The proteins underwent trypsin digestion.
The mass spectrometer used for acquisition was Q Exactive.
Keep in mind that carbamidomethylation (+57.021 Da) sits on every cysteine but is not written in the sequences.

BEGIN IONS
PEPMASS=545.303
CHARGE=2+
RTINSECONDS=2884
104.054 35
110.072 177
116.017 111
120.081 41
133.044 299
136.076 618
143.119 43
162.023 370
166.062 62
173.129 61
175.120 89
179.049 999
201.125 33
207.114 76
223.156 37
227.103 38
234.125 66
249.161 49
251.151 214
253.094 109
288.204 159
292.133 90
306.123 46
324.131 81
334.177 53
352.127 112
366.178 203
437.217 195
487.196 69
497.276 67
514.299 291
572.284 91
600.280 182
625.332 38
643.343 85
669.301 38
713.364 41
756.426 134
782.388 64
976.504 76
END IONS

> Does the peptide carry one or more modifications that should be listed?
No modification to report.

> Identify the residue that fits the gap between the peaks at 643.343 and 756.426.
The two peaks differ by 113.083; this matches leucine or isoleucine (L/I), residue mass 113.084.

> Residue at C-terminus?
Arginine, symbol R.

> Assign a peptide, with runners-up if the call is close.
LGYLEPEIR
Probability correct: 99%

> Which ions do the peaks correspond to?
175.12 = y1; 288.20 = y2; 514.30 = y4; 643.34 = y5; 756.43 = y6; 976.50 = y8; 334.18 = b3; 497.28 = y4-NH3; 625.33 = y5-H2O; 143.12 = a2; 136.08 = Imm-Y
Probably mixed in: LHDAYLSIC [z=2] - 179.05 = y1; 251.15 = b2; 292.13 = y2; 366.18 = b3; 437.22 = b4; 600.28 = b5; 713.36 = b6